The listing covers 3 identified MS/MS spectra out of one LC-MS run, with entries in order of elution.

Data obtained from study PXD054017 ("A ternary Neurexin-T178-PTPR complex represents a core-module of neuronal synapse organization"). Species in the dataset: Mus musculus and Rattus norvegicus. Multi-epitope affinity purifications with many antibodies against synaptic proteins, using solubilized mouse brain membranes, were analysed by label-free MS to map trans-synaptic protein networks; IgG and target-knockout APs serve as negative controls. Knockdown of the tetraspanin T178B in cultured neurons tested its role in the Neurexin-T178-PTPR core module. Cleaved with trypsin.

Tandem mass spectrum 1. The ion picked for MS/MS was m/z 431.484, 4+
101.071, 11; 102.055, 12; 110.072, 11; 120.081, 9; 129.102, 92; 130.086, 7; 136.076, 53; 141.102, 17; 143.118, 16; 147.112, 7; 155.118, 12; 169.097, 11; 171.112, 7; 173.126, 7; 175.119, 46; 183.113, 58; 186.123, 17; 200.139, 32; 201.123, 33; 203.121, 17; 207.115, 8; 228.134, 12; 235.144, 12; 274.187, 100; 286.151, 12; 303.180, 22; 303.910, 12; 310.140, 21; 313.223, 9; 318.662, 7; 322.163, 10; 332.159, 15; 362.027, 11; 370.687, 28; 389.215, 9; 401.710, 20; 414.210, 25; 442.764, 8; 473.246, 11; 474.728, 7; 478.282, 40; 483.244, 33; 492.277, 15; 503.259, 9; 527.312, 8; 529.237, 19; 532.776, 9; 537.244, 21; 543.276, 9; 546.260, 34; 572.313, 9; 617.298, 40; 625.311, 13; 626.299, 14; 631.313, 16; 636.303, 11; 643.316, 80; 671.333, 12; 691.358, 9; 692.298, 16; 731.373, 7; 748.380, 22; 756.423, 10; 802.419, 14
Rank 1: AKIQDKEGIPPDQQR - 0.95
Molecular formula: C73H123N23O25; Theoretical neutral mass: 1721.9060 Da; Share of listed intensity explained: 34%; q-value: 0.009
Matched peaks:
| m/z | ion |
|---|---|
| 643.316 | y5 |
| 183.113 | b2-NH3 |
| 175.119 | y1 |
| 546.260 | y4 |
| 200.139 | b2 |
| 370.687 | y6++ |
| 414.210 | y3-NH3 |
| 303.180 | y2 |
| 310.140 | internal PPD |
| 529.237 | y4-NH3 |
| 492.277 | b9++ |
| 625.311 | y5-H2O |
| 286.151 | y2-NH3 |
| 102.055 | Imm-E |
| 101.071 | Imm-Q |
| 322.163 | y5++ |
| 313.223 | b3 |

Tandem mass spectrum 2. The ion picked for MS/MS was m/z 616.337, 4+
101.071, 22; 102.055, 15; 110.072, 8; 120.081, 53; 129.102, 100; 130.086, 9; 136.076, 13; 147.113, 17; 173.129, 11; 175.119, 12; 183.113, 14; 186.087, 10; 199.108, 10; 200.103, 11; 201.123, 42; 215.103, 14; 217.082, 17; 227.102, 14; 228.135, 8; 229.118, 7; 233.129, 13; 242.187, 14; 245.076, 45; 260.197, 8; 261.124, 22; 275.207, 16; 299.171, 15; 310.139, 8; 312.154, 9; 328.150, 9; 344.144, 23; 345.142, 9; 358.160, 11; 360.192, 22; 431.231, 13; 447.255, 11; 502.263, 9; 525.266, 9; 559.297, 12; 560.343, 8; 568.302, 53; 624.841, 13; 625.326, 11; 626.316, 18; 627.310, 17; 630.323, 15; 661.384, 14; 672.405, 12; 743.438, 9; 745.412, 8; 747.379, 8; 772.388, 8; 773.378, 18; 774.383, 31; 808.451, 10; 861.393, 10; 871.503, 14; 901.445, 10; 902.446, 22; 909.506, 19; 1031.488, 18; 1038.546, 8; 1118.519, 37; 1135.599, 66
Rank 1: LKPYVAAQVDELPETFTLGDKK - 0.99
Molecular formula: C113H180N26O35; Theoretical neutral mass: 2461.3104 Da; Share of listed intensity explained: 55%; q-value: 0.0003
Matched peaks:
| m/z | ion |
|---|---|
| 129.102 | y1-H2O |
| 1135.599 | y10 |
| 120.081 | Imm-F |
| 568.302 | y10++ |
| 344.144 | internal VDE |
| 101.071 | Imm-Q |
| 360.192 | internal PYV |
| 909.506 | y8 |
| 147.113 | y1 |
| 275.207 | y2 |
| 630.323 | internal PYVAAQ |
| 299.171 | internal AQV |
| 102.055 | Imm-E |
| 871.503 | b8 |
| 242.187 | b2 |
| 661.384 | y6 |
| 431.231 | internal PYVA |
| 136.076 | Imm-Y |
| 624.841 | y11++ |
| 672.405 | b6 |
| 559.297 | y10-H2O++ |
| 447.255 | y4 |
| 358.160 | internal DEL |
| 808.451 | y7 |
| 328.150 | internal PET |
| 130.086 | y1-NH3 |
| 502.263 | internal PYVAA |
| 743.438 | b7 |
| 1038.546 | y9 |
| 560.343 | y5 |
| 310.139 | internal PET-H2O |

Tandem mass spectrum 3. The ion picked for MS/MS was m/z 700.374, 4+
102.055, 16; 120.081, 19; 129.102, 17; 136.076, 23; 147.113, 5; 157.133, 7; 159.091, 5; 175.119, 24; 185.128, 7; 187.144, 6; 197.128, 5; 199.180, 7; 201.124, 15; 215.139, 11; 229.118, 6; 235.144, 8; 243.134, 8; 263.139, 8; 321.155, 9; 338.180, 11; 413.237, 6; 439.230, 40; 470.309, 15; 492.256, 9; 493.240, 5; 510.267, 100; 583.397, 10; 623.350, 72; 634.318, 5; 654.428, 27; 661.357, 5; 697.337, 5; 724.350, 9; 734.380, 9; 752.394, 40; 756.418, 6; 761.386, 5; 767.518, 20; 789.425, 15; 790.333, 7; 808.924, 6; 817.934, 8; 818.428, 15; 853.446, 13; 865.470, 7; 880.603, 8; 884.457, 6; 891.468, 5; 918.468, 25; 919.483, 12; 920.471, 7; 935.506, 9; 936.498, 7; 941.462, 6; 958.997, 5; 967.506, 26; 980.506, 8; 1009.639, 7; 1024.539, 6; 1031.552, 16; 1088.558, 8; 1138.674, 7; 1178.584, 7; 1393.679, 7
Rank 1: LLRDYQELM(+15.99)NTKLALDLEIATYR - 0.99
Molecular formula: C124H204N32O39S; Theoretical neutral mass: 2797.4684 Da; Share of listed intensity explained: 68%; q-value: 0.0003
Matched peaks:
| m/z | ion |
|---|---|
| 510.267 | y4 |
| 623.350 | y5 |
| 439.230 | y3 |
| 752.394 | y6 |
| 967.506 | b16++ |
| 918.468 | b7 |
| 175.119 | y1 |
| 136.076 | Imm-Y |
| 102.055 | Imm-E |
| 1031.552 | b8 |
| 789.425 | b6 |
| 201.124 | internal LD-CO |
| 853.446 | b14++ |
| 215.139 | internal EL-CO |
| 338.180 | y2 |
| 321.155 | y2-NH3 |
| 734.380 | y6-H2O |
| 492.256 | y4-H2O |
| 243.134 | internal EL |
| 1088.558 | b18++ |
| 817.934 | b13++ |
| 980.506 | y8 |
| 865.470 | y7 |
| 1393.679 | b11 |
| 185.128 | internal LA |
| 157.133 | internal LA-CO |
| 1178.584 | b9 |
| 199.180 | a2 |
| 229.118 | internal LD |
| 808.924 | b13-H2O++ |
| 413.237 | internal LALD |
| 697.337 | b11++ |
| 761.386 | b12++ |
| 493.240 | y4-NH3 |
| 958.997 | b16-NH3++ |